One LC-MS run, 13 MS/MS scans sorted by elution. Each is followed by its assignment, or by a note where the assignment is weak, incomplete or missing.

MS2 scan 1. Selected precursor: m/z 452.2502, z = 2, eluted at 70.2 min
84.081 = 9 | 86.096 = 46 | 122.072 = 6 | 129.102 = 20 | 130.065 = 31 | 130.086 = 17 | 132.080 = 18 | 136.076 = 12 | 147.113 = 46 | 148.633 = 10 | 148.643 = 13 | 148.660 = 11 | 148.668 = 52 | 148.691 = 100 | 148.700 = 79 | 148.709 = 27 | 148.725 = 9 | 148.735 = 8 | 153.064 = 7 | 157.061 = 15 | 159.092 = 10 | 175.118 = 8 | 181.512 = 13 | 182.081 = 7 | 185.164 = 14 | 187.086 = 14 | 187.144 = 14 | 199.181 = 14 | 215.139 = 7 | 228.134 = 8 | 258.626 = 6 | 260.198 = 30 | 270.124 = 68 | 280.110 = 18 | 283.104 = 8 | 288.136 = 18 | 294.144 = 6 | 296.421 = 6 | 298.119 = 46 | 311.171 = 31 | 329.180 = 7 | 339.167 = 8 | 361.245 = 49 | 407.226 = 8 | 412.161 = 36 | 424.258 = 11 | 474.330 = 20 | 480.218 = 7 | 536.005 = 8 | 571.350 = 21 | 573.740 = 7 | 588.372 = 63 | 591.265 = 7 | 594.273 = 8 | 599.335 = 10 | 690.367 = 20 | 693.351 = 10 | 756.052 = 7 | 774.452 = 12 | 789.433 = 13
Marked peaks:
m/z 588.372: y5
m/z 361.245: y3
m/z 298.119: b2-H2O
m/z 147.113: y1
m/z 86.096: immonium L/I
m/z 412.161: b3-H2O
m/z 311.171: int(NLT-H2O)
m/z 260.198: y2
m/z 571.350: y5-NH3
m/z 474.330: y4
m/z 129.102: y1-H2O
m/z 288.136: a2
m/z 130.086: y1-NH3
m/z 774.452: y6
m/z 159.092: immonium W
m/z 84.081: immonium K-NH3
m/z 329.180: int(NLT)
Best candidate: EWNLTIK (prob. 0.99)
Species: Homo sapiens
Cleavage: one end was not made by the enzyme

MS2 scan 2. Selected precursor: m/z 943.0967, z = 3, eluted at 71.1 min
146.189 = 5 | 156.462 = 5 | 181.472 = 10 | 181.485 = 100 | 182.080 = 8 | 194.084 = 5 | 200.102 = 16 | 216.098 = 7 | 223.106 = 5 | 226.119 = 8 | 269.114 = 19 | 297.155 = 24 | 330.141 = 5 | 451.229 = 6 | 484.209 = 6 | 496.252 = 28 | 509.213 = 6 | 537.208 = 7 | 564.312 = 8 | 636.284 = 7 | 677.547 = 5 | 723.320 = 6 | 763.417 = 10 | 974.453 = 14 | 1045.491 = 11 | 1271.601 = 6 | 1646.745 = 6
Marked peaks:
m/z 496.252: b6
m/z 297.155: b3
m/z 269.114: y2
m/z 200.102: b2
m/z 763.417: b9
m/z 182.080: y1
m/z 226.119: int(PGA)
m/z 451.229: int(PGAAPG)
m/z 484.209: y4
m/z 330.141: int(NSQ)
Best candidate: AQPGAAPGIYQQSAEASSSQGTAANSQSY (prob. 0.90)
Species: Homo sapiens
Cleavage: one end was not made by the enzyme

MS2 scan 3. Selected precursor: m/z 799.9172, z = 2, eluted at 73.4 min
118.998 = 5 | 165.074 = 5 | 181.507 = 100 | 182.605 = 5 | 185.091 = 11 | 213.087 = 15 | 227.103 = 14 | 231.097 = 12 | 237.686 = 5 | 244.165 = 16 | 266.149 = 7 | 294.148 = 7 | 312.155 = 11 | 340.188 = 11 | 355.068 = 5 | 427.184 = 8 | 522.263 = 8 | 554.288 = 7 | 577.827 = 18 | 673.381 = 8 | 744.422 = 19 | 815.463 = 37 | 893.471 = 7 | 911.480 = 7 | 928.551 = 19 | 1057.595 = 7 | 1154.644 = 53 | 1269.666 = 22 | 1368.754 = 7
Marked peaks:
m/z 1154.644: y12
m/z 815.463: y9
m/z 1269.666: y13
m/z 744.422: y8
m/z 928.551: y10
m/z 577.827: y12^2
m/z 244.165: y2
m/z 213.087: b2-H2O
m/z 227.103: int(PE)
m/z 231.097: b2
m/z 340.188: int(PEL)
m/z 312.155: b3-H2O
m/z 673.381: y7
m/z 427.184: b4-H2O
m/z 1057.595: y11
m/z 1368.754: y14
Best candidate: ETVDPELAASGATLPK (prob. 0.99)
Species: Homo sapiens
Cleavage: one end was not made by the enzyme

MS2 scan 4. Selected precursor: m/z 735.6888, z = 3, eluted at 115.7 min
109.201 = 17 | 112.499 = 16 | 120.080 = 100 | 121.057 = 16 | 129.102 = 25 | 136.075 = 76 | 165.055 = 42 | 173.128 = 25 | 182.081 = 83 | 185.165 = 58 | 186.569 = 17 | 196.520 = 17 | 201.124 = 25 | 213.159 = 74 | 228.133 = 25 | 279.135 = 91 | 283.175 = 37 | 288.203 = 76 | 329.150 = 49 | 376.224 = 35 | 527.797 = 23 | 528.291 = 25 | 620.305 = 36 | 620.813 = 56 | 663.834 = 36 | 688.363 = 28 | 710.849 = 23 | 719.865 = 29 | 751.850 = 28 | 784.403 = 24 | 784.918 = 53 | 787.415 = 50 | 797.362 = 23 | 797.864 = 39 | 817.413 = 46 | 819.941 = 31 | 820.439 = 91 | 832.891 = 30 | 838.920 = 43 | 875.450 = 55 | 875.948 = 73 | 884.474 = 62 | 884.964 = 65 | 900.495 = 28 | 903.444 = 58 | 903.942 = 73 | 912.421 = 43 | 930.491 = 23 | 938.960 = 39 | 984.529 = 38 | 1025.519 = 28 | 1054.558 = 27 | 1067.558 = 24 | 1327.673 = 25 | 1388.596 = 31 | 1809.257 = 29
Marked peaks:
m/z 120.080: immonium F
m/z 182.081: y1
m/z 136.075: immonium Y
m/z 213.159: b2
m/z 903.942: b16^2 M+1
m/z 903.444: b16^2
m/z 185.165: a2
m/z 329.150: y2
m/z 838.920: b15^2
m/z 938.960: b17^2
m/z 376.224: b3
Best candidate: VLYIDIDIHHGDGVEEAFY (prob. 0.90)
Cleavage: one end was not made by the enzyme

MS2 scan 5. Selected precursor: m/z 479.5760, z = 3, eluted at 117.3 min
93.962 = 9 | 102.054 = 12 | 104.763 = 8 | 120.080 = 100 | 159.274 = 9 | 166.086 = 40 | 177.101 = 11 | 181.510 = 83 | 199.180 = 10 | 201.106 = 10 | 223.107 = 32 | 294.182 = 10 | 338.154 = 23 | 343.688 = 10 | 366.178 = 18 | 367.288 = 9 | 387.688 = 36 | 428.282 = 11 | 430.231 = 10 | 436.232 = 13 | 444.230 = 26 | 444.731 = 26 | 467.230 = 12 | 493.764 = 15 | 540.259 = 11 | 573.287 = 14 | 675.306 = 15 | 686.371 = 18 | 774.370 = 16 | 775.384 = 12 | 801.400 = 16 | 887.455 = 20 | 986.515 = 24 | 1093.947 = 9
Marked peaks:
m/z 120.080: immonium F
m/z 166.086: y1
m/z 387.688: b6^2
m/z 223.107: y2
m/z 444.230: b7^2
m/z 444.731: b7^2 M+1
m/z 986.515: b8
m/z 338.154: b5^2
m/z 887.455: b7
m/z 774.370: b6
m/z 675.306: b5
m/z 493.764: b8^2
Best candidate: DHWVHVLVPMGF (prob. 0.99)
Species: Homo sapiens
Cleavage: one end was not made by the enzyme

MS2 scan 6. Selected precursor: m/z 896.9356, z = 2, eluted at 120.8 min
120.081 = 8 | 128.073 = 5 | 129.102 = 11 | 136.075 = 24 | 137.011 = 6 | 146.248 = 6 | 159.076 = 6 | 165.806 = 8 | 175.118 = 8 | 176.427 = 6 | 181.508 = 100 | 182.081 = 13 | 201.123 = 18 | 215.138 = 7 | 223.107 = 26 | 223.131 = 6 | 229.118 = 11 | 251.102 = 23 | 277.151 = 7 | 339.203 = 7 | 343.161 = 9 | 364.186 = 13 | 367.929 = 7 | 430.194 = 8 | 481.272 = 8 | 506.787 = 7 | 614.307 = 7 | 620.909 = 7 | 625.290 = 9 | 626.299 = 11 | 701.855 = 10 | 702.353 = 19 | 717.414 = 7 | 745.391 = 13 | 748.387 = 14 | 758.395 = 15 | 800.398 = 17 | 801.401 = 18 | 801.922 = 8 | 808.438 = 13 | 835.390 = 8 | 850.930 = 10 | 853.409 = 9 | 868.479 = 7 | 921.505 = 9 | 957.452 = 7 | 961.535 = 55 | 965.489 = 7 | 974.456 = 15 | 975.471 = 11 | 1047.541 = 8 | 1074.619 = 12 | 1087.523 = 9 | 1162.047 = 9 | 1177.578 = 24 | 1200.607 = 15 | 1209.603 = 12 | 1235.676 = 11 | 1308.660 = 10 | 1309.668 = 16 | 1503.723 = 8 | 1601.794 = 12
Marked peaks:
m/z 136.075: immonium Y
m/z 1177.578: b10
m/z 201.123: a2
m/z 1200.607: y10
m/z 182.081: y1
m/z 229.118: b2
m/z 1087.523: y9
m/z 343.161: b3
m/z 430.194: b4
m/z 835.390: b7
Best candidate: DLNSYLEDKVYLTGY (prob. 0.95)
Species: Homo sapiens
Cleavage: one end was not made by the enzyme

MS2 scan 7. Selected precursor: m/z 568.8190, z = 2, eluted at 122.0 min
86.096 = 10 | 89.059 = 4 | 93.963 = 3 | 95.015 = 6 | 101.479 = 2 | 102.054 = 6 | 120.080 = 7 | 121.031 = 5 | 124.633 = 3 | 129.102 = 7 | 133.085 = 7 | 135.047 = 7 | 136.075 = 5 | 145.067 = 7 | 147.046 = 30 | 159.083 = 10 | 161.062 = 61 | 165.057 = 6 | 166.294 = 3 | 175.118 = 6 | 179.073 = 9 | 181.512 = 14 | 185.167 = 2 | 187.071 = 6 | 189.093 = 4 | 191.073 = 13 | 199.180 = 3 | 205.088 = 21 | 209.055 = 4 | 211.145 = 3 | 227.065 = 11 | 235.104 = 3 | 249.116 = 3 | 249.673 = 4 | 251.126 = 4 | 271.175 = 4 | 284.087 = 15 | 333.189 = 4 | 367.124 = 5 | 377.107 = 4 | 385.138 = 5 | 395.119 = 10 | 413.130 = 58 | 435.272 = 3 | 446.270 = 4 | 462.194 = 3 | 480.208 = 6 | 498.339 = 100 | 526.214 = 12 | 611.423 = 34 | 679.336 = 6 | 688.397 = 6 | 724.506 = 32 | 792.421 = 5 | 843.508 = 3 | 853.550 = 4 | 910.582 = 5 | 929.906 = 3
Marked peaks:
m/z 498.339: y4
m/z 413.130: b4
m/z 611.423: y5
m/z 724.506: y6
m/z 284.087: b3
m/z 526.214: b5
m/z 227.065: b2
m/z 86.096: immonium L/I
m/z 395.119: b4-H2O
m/z 175.118: y1
m/z 187.071: int(GE)
m/z 102.054: a1
m/z 385.138: a4
m/z 271.175: y2-NH3
m/z 209.055: b2-H2O
m/z 853.550: y7
m/z 211.145: int(LP)
Best candidate: EN(-17.03)GELLPILR (prob. 0.75); or something else (prob. 0.25)

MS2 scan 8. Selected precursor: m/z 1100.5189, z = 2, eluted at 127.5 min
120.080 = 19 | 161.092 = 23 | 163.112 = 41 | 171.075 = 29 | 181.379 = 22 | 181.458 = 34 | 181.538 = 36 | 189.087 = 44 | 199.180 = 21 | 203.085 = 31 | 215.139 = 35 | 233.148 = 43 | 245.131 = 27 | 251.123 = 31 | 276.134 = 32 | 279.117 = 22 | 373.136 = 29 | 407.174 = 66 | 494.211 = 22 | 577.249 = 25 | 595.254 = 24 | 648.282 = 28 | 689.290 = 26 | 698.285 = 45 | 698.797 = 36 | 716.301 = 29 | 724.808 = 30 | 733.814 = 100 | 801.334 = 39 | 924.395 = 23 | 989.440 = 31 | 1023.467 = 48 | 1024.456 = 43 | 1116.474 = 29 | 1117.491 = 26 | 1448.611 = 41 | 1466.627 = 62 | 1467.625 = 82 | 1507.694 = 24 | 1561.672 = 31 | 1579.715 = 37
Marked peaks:
m/z 1467.625: b15 M+1
m/z 407.174: b3
m/z 1466.627: b15
m/z 1023.467: b11
m/z 233.148: y2
m/z 1448.611: b15-H2O
m/z 1579.715: b16
m/z 215.139: y2-H2O
m/z 251.123: a2
m/z 1561.672: b16-H2O
m/z 373.136: int(QED)
m/z 648.282: b6-H2O
m/z 577.249: b5-H2O
m/z 595.254: b5
m/z 924.395: b10
m/z 279.117: b2
m/z 494.211: b4
m/z 120.080: immonium F
Best candidate: MFQSTAGSGGVQEDALMAVSTL (prob. 0.90)
Species: Homo sapiens
Cleavage: one end was not made by the enzyme

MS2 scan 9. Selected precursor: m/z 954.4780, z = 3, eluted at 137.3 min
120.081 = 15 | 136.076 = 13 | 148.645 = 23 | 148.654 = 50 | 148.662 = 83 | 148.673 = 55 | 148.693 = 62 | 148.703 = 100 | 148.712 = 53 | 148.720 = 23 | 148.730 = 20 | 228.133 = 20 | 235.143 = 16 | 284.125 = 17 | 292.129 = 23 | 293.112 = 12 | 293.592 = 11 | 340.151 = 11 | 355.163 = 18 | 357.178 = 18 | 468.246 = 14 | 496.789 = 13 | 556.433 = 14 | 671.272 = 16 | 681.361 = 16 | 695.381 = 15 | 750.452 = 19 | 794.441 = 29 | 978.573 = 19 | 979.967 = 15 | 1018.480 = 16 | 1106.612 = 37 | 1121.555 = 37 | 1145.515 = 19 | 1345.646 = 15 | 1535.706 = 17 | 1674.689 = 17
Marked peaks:
m/z 1106.612: b11
m/z 794.441: b8
m/z 292.129: y2-H2O
m/z 228.133: b2
m/z 978.573: b10
m/z 357.178: b3
m/z 681.361: b7
m/z 120.081: immonium F
m/z 136.076: immonium Y
m/z 293.112: y2-NH3
m/z 340.151: b3-NH3
Best candidate: VQEPGAVLLAQPGEALAEASGDFISTQY (prob. 0.60); or something else (prob. 0.40)

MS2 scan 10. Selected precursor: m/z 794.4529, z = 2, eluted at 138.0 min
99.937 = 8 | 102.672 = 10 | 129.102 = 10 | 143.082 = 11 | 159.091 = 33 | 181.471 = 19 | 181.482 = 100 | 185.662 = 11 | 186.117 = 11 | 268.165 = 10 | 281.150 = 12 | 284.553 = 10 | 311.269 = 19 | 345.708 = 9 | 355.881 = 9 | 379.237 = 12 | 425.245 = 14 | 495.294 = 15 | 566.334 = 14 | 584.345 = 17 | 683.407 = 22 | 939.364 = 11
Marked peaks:
m/z 683.407: b8
m/z 584.345: b7
m/z 566.334: b7-H2O
m/z 281.150: y2
Best candidate: AVAAASLVPVVESLVY (prob. 0.60); or something else (prob. 0.40)

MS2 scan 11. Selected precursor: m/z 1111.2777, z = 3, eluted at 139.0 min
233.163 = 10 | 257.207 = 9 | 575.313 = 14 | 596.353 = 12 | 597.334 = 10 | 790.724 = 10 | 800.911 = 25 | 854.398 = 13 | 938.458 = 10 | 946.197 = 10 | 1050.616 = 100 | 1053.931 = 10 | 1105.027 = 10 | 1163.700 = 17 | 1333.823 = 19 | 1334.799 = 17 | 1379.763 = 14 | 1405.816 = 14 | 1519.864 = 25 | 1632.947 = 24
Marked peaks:
m/z 1050.616: y9
m/z 1519.864: y14
m/z 1632.947: y15
m/z 1333.823: y12
m/z 1163.700: y10
m/z 575.313: b5
m/z 596.353: y5
m/z 233.163: a2
Best candidate: FLSNITAGNQQQVQAVIDAGLIPMIIHQLAK (prob. 0.60); or something else (prob. 0.40)

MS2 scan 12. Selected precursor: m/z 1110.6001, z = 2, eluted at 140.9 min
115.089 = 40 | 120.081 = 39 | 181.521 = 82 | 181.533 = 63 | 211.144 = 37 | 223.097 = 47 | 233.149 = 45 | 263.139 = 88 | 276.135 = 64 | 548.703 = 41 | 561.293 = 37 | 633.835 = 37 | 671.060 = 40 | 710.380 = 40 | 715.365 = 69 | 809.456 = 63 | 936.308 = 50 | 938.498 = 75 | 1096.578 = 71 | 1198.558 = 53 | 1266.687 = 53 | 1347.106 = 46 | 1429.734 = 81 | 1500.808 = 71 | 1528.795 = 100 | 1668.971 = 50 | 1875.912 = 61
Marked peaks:
m/z 1528.795: b14
m/z 1429.734: b13
m/z 1500.808: a14
m/z 1096.578: b10
m/z 715.365: b13^2
m/z 809.456: b7
m/z 1266.687: b12
m/z 233.149: y2
m/z 710.380: b6
m/z 120.081: immonium F
m/z 633.835: b12^2
Best candidate: LRDPEVVASELGYVFQAITL (prob. 0.90)
Species: Homo sapiens
Cleavage: one end was not made by the enzyme

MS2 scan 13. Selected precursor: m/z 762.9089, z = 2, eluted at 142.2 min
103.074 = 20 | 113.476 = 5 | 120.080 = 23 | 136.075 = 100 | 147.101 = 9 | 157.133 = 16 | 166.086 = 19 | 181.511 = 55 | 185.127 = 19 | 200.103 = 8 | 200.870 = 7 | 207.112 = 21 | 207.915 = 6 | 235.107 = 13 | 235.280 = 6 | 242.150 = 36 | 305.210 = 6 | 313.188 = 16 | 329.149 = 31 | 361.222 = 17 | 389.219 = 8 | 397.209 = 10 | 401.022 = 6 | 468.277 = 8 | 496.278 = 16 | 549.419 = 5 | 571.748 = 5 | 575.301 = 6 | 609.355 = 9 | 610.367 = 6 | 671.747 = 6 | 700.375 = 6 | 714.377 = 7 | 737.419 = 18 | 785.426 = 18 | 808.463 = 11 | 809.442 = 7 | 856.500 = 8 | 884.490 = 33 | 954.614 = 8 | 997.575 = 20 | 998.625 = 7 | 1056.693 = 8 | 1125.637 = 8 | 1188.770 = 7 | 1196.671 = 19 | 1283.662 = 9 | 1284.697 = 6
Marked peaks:
m/z 136.075: immonium Y
m/z 242.150: b3
m/z 884.490: b9
m/z 329.149: y2
m/z 120.080: immonium F
m/z 207.112: int(AY-CO)
m/z 997.575: b10
m/z 166.086: y1
m/z 1196.671: b12
m/z 185.127: b2
m/z 785.426: b8
m/z 361.222: a4
m/z 496.278: int(PEGLV)
m/z 313.188: int(IQA)
m/z 157.133: a2
m/z 235.107: int(AY)
m/z 397.209: int(PEGL)
m/z 1283.662: y11
m/z 1125.637: b11
m/z 200.103: int(QA)
m/z 389.219: b4
m/z 856.500: a9
Best candidate: ALGFPEGLVIQAYF (prob. 0.99)
Species: Homo sapiens
Cleavage: one end was not made by the enzyme

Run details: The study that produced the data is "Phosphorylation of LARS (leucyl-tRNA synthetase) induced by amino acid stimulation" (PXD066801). This sample is of Homo sapiens origin. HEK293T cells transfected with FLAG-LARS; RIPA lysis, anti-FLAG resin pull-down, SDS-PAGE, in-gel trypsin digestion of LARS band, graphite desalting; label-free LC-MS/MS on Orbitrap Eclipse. Experimental condition: strain: HEK293T; material: cells; genotype: overexpression of FLAG-tagged LARS; extract: anti-FLAG affinity purification, in-gel digest of LARS band. The proteins were cleaved with trypsin. Acquisition instrument: Orbitrap Eclipse.